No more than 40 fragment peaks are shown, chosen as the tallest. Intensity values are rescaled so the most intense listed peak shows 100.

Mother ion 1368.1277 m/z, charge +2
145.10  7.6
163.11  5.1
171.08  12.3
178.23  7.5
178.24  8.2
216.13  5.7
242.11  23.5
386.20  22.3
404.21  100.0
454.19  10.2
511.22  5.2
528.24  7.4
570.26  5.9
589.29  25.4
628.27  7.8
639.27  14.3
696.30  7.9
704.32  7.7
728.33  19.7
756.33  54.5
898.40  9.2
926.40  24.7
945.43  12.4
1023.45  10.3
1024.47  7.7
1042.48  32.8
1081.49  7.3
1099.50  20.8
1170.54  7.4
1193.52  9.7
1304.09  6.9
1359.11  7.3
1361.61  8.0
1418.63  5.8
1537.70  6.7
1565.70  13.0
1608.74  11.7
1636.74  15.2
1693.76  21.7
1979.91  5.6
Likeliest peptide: GAP(+15.99)GDRGEP(+15.99)GPP(+15.99)GPAGFAGP(+15.99)P(+15.99)GADGQP(+15.99)GAK
Match probability: 40%
Could also be: other (prob. 60%)
Peak assignments: internal-P(+15.99)G at 171.08; b3 at 242.11; b6 at 570.26; internal-P(+15.99)GDRGE at 628.27; a8 at 728.33; b8 at 756.33; a10 at 898.40; b10 at 926.40; b11 at 1023.45; y11 at 1042.48; y12-H2O at 1081.49; y12 at 1099.50; y13 at 1170.54; b13 at 1193.52; y28++ at 1304.09; precursor-H2O++ at 1359.11; b15 at 1361.61; b16 at 1418.63; a17 at 1537.70; b17 at 1565.70; a18 at 1608.74; b18 at 1636.74; b19 at 1693.76; y22 at 1979.91

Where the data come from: Sampled organism(s): Homo sapiens. The sample: material: annulus fibrosus; clinical group: adolescent idiopathic scoliosis (young, non-degenerated); treatment: ex vivo explant culture with heavy arginine and lysine in hypoxia (1% oxygen); time: 7 days; medium: arginine- and lysine-free alpha-MEM with 10% dialysed FBS, Arg6 and Lys4. Enzyme used for proteolysis: trypsin. The instrument in this experiment was Orbitrap Fusion Lumos; ions were fragmented by HCD.